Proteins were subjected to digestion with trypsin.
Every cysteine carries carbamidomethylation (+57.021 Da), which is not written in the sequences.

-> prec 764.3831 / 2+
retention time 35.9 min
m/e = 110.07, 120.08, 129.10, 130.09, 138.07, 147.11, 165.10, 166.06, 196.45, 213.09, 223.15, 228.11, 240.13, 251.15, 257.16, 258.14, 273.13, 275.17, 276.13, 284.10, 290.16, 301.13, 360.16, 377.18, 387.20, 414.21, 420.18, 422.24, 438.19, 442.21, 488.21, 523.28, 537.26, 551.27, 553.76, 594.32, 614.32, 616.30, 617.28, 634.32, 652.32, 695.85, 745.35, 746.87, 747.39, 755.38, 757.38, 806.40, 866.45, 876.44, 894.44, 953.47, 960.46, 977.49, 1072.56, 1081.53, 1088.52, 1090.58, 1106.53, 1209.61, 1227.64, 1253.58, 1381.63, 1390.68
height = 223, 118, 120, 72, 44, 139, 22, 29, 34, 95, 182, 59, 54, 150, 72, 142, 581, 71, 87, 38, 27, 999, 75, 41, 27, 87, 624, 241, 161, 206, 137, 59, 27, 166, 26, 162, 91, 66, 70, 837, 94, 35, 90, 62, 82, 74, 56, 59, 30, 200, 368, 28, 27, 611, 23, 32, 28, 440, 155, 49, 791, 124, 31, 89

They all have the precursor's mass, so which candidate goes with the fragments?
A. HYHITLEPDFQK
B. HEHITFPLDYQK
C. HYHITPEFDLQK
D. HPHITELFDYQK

Option: A; peptide: HYHITLEPDFQK. b and y ions matched to peaks: 21 for A, 6 for B, 15 for C and 6 for D.

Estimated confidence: confident
Assignments: imm. F at 120.08, y1-H2O at 129.10, y1-NH3 at 130.09, y1 at 147.11, int PD at 213.09, int HI-CO at 223.15, int HI at 251.15, y2-H2O at 257.16, y2-NH3 at 258.14, a2 at 273.13, y2 at 275.17, int FQ at 276.13, b2 at 301.13, int PDF at 360.16, int YHI at 414.21, b3-H2O at 420.18, y3 at 422.24, b3 at 438.19, int PDFQ at 488.21, a4 at 523.28, y4 at 537.26, b4 at 551.27, b9++ at 553.76, y10++ at 614.32, y5-H2O at 616.30, y5-NH3 at 617.28, y5 at 634.32, b5 at 652.32, y11++ at 695.85, y6-H2O at 745.35, b6-H2O at 747.39, parent-H2O++ at 755.38, a7 at 866.45, y7 at 876.44, b7 at 894.44, y8-NH3 at 960.46, y8 at 977.49, y9-H2O at 1072.56, b9-H2O at 1088.52, y9 at 1090.58, b9 at 1106.53, y10-H2O at 1209.61, y10 at 1227.64, b10 at 1253.58, b11 at 1381.63, y11 at 1390.68